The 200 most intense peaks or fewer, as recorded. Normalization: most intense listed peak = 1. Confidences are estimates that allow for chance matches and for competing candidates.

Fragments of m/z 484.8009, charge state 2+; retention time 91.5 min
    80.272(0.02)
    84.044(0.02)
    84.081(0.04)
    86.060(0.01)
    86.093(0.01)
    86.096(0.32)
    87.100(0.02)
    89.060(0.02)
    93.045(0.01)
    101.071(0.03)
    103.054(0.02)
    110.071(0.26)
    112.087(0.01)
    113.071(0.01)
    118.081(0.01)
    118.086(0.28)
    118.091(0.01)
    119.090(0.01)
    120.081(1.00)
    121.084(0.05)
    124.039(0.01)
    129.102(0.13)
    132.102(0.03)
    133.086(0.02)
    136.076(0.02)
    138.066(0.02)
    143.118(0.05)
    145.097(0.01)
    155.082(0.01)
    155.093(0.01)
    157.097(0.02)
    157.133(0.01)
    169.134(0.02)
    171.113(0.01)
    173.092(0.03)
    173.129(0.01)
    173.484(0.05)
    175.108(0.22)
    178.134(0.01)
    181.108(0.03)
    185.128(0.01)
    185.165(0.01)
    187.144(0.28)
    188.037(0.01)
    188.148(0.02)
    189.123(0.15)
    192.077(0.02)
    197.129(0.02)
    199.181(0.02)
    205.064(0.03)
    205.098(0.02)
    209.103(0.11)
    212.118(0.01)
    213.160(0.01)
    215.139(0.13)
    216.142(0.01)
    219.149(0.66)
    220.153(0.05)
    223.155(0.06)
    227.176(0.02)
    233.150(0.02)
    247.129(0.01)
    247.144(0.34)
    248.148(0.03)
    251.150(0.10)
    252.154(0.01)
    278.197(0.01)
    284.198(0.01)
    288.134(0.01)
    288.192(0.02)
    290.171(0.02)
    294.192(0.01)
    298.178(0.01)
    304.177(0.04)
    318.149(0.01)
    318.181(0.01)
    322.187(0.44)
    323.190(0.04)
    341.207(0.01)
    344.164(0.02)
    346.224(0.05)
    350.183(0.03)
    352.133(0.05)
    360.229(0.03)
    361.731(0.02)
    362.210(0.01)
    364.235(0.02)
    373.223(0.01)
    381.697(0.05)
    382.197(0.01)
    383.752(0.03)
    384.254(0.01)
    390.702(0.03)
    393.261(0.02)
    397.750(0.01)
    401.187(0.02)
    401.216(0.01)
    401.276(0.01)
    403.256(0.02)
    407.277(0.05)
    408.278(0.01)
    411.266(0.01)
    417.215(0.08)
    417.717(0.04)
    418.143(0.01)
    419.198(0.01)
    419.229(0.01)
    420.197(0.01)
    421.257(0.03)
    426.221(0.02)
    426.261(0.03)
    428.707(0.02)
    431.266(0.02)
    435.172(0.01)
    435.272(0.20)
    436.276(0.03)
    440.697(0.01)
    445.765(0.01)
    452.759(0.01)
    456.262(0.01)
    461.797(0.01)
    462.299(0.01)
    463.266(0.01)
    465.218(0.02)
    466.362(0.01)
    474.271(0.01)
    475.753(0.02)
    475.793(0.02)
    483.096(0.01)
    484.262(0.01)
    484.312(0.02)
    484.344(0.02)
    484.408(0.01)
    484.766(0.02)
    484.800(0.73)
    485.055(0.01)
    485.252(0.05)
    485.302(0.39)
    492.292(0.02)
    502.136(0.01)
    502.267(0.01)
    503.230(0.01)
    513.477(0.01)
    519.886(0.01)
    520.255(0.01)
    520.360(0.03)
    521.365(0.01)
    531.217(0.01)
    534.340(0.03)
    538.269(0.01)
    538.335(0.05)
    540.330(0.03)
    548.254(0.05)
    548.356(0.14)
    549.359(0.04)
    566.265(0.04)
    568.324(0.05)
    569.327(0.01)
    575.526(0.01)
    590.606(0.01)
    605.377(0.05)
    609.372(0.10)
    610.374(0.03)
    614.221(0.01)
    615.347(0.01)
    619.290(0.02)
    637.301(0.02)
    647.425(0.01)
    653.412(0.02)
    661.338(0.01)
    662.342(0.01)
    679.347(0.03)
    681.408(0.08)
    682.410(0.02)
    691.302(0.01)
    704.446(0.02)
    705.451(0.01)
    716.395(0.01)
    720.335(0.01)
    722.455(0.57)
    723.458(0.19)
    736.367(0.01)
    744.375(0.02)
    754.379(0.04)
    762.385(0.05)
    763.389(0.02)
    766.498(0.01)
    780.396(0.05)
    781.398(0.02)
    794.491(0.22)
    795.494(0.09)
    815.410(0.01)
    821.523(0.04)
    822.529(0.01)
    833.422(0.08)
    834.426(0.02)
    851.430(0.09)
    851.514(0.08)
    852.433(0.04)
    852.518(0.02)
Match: FVIAHLLGV (confident, 99%)
Formula: C48H77N11O10
Monoisotopic mass: 967.5855 Da
Error: +1.8 ppm
Share of listed intensity explained: 68%
Cleavages seen: 8 of 8
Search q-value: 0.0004
Protein match: 2-hydroxyacylsphingosine 1-beta-galactosyltransferase (UGT8, Q16880)
Organism: Homo sapiens
Order not shown by the fragments: none
Peak annotations: 120.081: imm F; 484.800: parent^2; 219.149: a2; 722.455: y7; 322.187: int. IAH; 485.302: parent^2 iso1; 247.144: b2; 86.096: imm L/I; 118.086: y1; 110.071: imm H; 175.108: y2; 794.491: b7; 435.272: int. IAHL; 723.458: y7 iso1; 209.103: int. AH; 609.372: y6; 251.150: int. HL; 795.494: b7 iso1; 681.408: b6; 851.514: b8; 223.155: int. HL-CO; 121.084: imm F iso1; 568.324: b5; 220.153: a2 iso1; 538.335: y5; 143.118: int. LG-CO; 821.523: y8; 323.190: int. IAH iso1; 610.374: y6 iso1; 248.148: b2 iso1; 421.257: int. VIAH; 360.229: b3; 540.330: a5; 436.276: int. IAHL iso1; 181.108: int. AH-CO; 426.261: b8^2; 227.176: int. LL; 852.518: b8 iso1; 682.410: b6 iso1; 364.235: int. HLL; 199.181: int. LL-CO; 87.100: imm L/I iso1; 157.097: y2-H2O; 653.412: a6; 361.731: y7^2; 431.266: b4; 475.793: parent-H2O^2; 288.192: y3; 171.113: int. LG; 822.529: y8 iso1; 119.090: y1 iso1; 766.498: a7; 157.133: int. IA-CO; 185.165: int. VI-CO; 185.128: int. IA; 569.327: b5 iso1; 213.160: int. VI; 252.154: int. HL iso1; 397.750: b7^2; 401.276: y4; 284.198: int. VIA; 341.207: b6^2; 411.266: y8^2
Probably mixed in: TLFGM[Oxidation]ITAV [z=2] - 189.123: y2; 215.139: b2; 290.171: y3; 362.210: b3; 403.256: y4; 419.229: b4; 566.265: b5; 679.347: b6; 754.379: y7; 780.396: b7; 851.430: b8

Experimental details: The sample was taken from Homo sapiens. Experimental condition: run type: fraction series; strain: SK-N-MC expressing HLA-A*02:01; material: cells; health: Ewing sarcoma; treatment: interferon gamma; dose: 100 IU/mL; time: 24 h; extract: HLA class I peptides (bb7.2 immunoprecipitation); fraction: 10. There was no protease digestion in this experiment. How were the spectra acquired? On Orbitrap Fusion, using HCD.